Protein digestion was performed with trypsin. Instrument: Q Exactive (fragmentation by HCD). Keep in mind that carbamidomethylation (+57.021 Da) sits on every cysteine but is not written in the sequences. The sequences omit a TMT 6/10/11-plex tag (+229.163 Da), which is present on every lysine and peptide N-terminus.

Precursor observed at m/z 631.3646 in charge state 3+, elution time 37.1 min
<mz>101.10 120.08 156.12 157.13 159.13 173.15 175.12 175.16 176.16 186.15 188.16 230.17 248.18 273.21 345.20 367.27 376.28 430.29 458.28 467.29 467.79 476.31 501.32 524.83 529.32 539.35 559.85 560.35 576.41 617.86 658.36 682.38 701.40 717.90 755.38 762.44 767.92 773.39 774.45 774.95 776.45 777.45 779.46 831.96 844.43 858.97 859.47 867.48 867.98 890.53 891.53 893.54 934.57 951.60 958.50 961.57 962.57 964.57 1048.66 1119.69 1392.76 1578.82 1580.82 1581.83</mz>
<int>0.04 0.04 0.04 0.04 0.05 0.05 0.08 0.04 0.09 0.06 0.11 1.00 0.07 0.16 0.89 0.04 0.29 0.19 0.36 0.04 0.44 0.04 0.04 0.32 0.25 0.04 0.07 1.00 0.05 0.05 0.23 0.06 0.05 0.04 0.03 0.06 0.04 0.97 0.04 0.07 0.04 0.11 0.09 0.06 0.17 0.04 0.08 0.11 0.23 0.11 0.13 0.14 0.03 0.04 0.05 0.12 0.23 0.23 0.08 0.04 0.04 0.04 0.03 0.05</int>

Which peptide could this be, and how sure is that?
DLAEDAPW[Dioxidation]KK (good)

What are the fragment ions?
376.28 = y1, 367.27 = y2^2, 951.60 = y3, 476.31 = y3^2, 1048.66 = y4, 524.83 = y4^2, 1119.69 = y5, 560.35 = y5^2, 617.86 = y6^2, 682.38 = y7^2, 717.90 = y8^2, 774.45 = y9^2, 345.20 = b1, 458.28 = b2, 529.32 = b3, 658.36 = b4, 773.39 = b5, 844.43 = b6, 934.57 = y3-NH3, 467.79 = y3-NH3^2, 755.38 = b5-H2O, 430.29 = a2, 501.32 = a3, 230.17 = whole tag, 774.95 = y9^2+i

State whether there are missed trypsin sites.
1: after K9.